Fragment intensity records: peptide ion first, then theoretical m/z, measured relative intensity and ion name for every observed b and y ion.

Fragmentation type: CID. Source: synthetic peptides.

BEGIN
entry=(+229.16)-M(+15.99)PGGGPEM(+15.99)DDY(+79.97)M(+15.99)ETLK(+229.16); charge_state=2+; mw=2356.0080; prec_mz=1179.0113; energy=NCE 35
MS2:
1981.747 52 <b15>
1980.817 91 <y15>
1883.764 13 <y14>
1868.663 3 <b14>
1826.743 13 <y13>
1769.721 17 <y12>
1767.615 18 <b13>
1712.700 13 <y11>
1638.573 1 <b12>
1615.647 3 <y10>
1491.537 4 <b11>
1486.604 25 <y9>
1339.569 25 <y8>
1248.507 67 <b10>
1224.542 77 <y7>
1133.480 83 <b9>
1109.515 97 <y6>
1018.453 33 <b8>
990.912 100 <y15++>
942.386 22 <y14++>
913.875 3 <y13++>
885.364 10 <y12++>
871.418 33 <b7>
866.485 5 <y5>
856.854 12 <y11++>
808.327 10 <y10++>
743.806 1 <y9++>
742.376 4 <b6>
719.450 10 <y4>
670.288 3 <y8++>
645.323 25 <b5>
590.407 24 <y3>
588.301 17 <b4>
531.280 7 <b3>
489.360 17 <y2>
474.258 11 <b2>
377.206 68 <b1>
376.276 58 <y1>
END

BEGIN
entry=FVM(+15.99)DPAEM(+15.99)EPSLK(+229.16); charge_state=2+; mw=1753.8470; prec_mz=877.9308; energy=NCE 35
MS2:
1379.586 22 <b12>
1361.682 22 <y10>
1246.655 53 <y9>
1179.470 3 <b10>
1149.602 6 <y8>
1082.417 33 <b9>
1078.565 17 <y7>
953.374 19 <b8>
949.523 33 <y6>
806.339 22 <b7>
804.397 11 <y12++>
802.487 36 <y5>
754.862 36 <y11++>
681.345 11 <y10++>
677.296 11 <b6>
673.445 100 <y4>
623.831 58 <y9++>
606.259 3 <b5>
576.392 6 <y3>
575.305 3 <y8++>
509.206 17 <b4>
489.360 6 <y2>
394.180 8 <b3>
376.276 33 <y1>
END

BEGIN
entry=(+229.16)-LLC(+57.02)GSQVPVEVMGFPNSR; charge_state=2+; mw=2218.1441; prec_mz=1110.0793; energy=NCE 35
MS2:
1876.904 10 <y17>
1843.965 1 <b15>
1763.820 12 <y16>
1746.912 10 <b14>
1603.790 11 <y15>
1599.844 2 <b13>
1546.768 4 <y14>
1542.822 6 <b12>
1459.736 6 <y13>
1411.782 8 <b11>
1331.678 19 <y12>
1312.713 13 <b10>
1232.609 100 <y11>
1183.671 6 <b9>
1135.556 2 <y10>
1084.602 2 <b8>
1036.488 14 <y9>
987.549 79 <b7>
938.956 2 <y17++>
907.445 22 <y8>
888.481 58 <b6>
882.414 3 <y16++>
808.377 14 <y7>
760.422 12 <b5>
677.337 11 <y6>
673.390 6 <b4>
620.315 4 <y5>
616.808 3 <y11++>
616.369 8 <b3>
473.247 15 <y4>
456.338 15 <b2>
376.194 5 <y3>
343.254 8 <b1>
END

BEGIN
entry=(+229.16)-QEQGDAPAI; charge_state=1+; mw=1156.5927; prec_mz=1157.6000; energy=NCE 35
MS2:
1026.505 16 <b8>
955.468 4 <b7>
858.415 53 <b6>
787.378 100 <b5>
672.351 3 <b4>
615.330 5 <b3>
487.271 5 <b2>
358.229 2 <b1>
END

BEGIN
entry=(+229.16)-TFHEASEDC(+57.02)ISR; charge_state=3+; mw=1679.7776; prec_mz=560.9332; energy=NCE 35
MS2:
1066.447 10 <y9>
937.404 45 <y8>
902.457 1 <b6>
866.367 60 <y7>
815.425 4 <b5>
779.335 25 <y6>
753.840 2 <b11++>
744.388 6 <b4>
710.324 5 <b10++>
675.791 1 <y11++>
653.782 12 <b9++>
650.293 41 <y5>
615.345 47 <b3>
602.257 5 <y10++>
573.767 25 <b8++>
535.266 30 <y4>
533.727 9 <y9++>
516.253 13 <b7++>
478.286 50 <b2>
469.206 1 <y8++>
451.732 17 <b6++>
433.687 6 <y7++>
408.216 69 <b5++>
375.235 6 <y3>
372.698 100 <b4++>
331.218 4 <b1>
308.176 58 <b3++>
262.151 9 <y2>
175.119 2 <y1>
END

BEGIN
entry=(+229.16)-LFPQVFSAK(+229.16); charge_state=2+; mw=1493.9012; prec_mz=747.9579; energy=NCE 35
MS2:
1152.661 27 <y8>
1119.640 3 <b8>
1048.603 4 <b7>
1005.593 100 <y7>
961.571 7 <b6>
908.540 5 <y6>
814.502 11 <b5>
780.482 11 <y5>
715.434 9 <b4>
681.413 27 <y4>
576.834 3 <y8++>
534.345 15 <y3>
503.300 2 <y7++>
490.323 51 <b2>
447.313 8 <y2>
376.276 9 <y1>
343.254 36 <b1>
END

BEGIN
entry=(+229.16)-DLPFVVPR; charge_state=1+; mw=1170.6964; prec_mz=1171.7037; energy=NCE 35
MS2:
900.539 12 <b6>
827.514 100 <y7>
801.471 10 <b5>
714.430 4 <y6>
702.402 4 <b4>
617.377 1 <y5>
458.281 2 <b2>
END